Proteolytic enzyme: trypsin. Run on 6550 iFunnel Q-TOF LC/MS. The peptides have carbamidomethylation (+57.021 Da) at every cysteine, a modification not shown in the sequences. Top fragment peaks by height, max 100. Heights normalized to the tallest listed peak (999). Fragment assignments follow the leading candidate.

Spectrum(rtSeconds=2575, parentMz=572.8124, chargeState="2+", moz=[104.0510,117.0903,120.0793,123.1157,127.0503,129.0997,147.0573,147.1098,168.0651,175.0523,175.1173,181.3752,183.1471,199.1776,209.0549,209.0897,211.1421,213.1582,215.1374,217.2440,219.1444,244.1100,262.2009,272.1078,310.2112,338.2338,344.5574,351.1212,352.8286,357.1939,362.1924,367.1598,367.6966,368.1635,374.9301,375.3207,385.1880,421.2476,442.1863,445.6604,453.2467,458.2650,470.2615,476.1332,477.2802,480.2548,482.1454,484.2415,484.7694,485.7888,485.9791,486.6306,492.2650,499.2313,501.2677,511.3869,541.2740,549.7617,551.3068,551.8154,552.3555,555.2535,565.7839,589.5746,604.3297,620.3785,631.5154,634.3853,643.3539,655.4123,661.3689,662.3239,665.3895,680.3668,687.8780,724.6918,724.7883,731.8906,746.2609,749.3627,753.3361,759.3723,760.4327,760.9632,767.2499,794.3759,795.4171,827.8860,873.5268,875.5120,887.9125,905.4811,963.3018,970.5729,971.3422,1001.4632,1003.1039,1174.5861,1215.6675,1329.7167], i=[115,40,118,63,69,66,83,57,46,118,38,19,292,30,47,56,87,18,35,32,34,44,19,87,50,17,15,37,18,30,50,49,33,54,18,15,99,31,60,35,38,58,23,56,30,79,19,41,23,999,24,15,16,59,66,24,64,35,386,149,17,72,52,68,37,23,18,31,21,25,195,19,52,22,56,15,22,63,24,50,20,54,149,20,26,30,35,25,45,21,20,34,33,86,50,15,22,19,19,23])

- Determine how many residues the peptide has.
  Number of residues: 10.

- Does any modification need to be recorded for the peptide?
  Yes. The peptide carries the following: carbamylation on the N-terminus.

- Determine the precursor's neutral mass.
  It comes to 1143.610 Da, via (m/z − 1.00728) × 2.

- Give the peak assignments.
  {"661.3689": "y6", "760.4327": "y7", "873.5268": "y8", "970.5729": "y9", "485.7888": "y9++", "175.0523": "b1", "272.1078": "b2", "385.1880": "b3", "541.2740": "b5", "643.3539": "y6-H2O", "477.2802": "y9-NH3++", "147.0573": "a1", "244.1100": "a2", "357.1939": "a3", "310.2112": "int PIV", "104.0510": "imm. M"}

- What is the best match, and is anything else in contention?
  [+43.0058]-MPIVGLGTWK (highly likely)

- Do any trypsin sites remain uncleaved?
  No.